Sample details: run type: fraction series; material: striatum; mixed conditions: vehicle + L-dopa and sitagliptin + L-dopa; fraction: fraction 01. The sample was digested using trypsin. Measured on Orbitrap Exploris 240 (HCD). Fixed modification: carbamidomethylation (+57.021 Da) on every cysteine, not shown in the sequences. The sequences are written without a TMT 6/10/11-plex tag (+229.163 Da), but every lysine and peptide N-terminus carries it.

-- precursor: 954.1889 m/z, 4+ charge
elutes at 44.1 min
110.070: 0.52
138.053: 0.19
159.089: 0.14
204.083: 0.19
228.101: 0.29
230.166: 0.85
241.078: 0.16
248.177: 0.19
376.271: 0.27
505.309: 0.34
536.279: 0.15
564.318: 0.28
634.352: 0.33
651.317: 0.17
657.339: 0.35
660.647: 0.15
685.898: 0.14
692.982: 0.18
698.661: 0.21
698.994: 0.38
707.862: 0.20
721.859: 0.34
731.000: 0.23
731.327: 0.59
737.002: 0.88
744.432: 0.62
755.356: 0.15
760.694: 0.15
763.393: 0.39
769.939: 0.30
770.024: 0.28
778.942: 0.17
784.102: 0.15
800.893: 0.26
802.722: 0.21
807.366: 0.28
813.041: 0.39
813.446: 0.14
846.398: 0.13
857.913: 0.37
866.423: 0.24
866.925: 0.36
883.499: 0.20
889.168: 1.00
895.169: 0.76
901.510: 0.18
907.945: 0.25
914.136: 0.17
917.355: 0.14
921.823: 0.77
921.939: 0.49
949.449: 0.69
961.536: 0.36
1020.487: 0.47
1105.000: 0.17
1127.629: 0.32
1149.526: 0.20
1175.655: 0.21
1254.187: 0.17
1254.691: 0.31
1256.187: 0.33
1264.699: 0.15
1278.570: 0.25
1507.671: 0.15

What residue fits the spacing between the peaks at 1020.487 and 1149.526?
The separation is 129.039, consistent with glutamate (E) at residue mass 129.043.

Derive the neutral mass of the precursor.
From (m/z − 1.00728) × 4 we get 3812.726 Da.

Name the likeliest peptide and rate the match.
VAQREEELEETGNQHNDVEVEEAGEEEEK
P(correct): 99%

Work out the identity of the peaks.
110.070 [imm H], 230.166 [cleaved tag], 376.271 [y1], 505.309 [y2], 536.279 [b7^2], 634.352 [y3], 657.339 [b9^2], 660.647 [b15^3], 698.661 [b16^3], 698.994 [b16^3 M+1], 721.859 [b10^2], 737.002 [b17^3], 763.393 [y4], 770.024 [b18^3], 800.893 [b12^2], 813.041 [b19^3], 857.913 [b13^2], 921.939 [b14^2], 949.449 [y6], 1020.487 [y7], 1105.000 [b17^2], 1149.526 [y8], 1278.570 [y9]

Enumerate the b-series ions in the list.
b7, b9, b10, b12, b13, b14, b15, b16, b17, b18 and b19.

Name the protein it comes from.
Pinin (Pnn, O35691), residues 311 to 339.

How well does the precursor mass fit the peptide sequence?
The calculated m/z is 954.2039, so the error is -15.8 ppm.